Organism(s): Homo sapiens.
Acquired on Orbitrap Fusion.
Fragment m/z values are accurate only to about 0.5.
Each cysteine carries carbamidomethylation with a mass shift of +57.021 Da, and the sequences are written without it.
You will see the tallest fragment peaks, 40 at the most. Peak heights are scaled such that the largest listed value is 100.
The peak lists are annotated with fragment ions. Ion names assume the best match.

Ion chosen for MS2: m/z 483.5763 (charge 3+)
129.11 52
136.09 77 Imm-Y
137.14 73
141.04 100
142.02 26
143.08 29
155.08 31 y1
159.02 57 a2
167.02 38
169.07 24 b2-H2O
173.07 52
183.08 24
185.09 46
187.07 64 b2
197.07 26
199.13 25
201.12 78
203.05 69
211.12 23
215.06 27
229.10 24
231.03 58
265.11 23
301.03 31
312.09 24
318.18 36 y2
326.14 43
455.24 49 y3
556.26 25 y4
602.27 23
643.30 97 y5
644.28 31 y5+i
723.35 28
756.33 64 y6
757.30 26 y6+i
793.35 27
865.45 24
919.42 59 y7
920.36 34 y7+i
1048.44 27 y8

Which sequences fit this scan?
  ADLTEYLSTHYK(+8) - 99%

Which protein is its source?
Cytochrome b-c1 complex subunit 1, mitochondrial (UQCRC1, P31930), residues 214 to 225.

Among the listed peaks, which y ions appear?
y1, y2, y3, y4, y5, y6, y7 and y8.